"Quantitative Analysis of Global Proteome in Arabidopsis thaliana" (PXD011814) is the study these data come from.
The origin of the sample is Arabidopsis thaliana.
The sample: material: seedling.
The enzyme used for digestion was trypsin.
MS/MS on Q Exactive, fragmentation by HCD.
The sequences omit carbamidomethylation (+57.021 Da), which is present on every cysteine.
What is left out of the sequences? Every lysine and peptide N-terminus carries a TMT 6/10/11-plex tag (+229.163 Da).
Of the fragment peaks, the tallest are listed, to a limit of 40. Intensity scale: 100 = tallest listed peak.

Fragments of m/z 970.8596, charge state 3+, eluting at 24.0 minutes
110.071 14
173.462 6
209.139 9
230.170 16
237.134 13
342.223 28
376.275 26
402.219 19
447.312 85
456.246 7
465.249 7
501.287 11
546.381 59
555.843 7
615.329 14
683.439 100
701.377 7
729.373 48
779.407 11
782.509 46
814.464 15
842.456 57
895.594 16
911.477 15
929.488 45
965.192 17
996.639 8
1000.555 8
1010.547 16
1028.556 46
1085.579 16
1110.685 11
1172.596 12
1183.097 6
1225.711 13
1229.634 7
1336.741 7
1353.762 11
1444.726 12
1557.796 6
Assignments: 376.275 (y1 +K); 447.312 (y2 +A); 546.381 (y3 +V); 683.439 (y4 +H); 342.223 (y4^2); 782.509 (y5 +V); 895.594 (y6 +L); 996.639 (y7 +T); 1110.685 (y8 +N); 555.843 (y8^2); 1225.711 (y9 +D); 1353.762 (y10 +Q); 402.219 (b2 +GD); 501.287 (b3 +V); 615.329 (b4 +N); 729.373 (b5 +N); 842.456 (b6 +I); 929.488 (b7 +S); 1028.556 (b8 +V); 1085.579 (b9 +G); 1229.634 (b11 +SG); 1444.726 (b13 +TN); 1557.796 (b14 +I); 1183.097 (b21^2); 1336.741 (y10-17); 911.477 (b7-18); 1010.547 (b8-18); 701.377 (a5); 814.464 (a6); 1000.555 (a8); 965.192 (parent-17^3); 209.139 (internal VH-28); 237.134 (internal VH); 110.071 (imm(H)); 230.170 (tag ion)
Leading candidate: GDVNNISVGSGTNIQDNTLVHVAK - 99%
Elemental formula: C118[13C]8H210N34[15N]2O42
Theoretical neutral mass: 2909.5612 Da
Error: -1.5 ppm
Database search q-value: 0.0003
Protein: Gamma carbonic anhydrase 2, mitochondrial (GAMMACA2, Q9C6B3)
Location: 87-110
Protein's organism: Arabidopsis thaliana
Order not fixed by the main ion series: G1-D2, S10-G11, T12-N13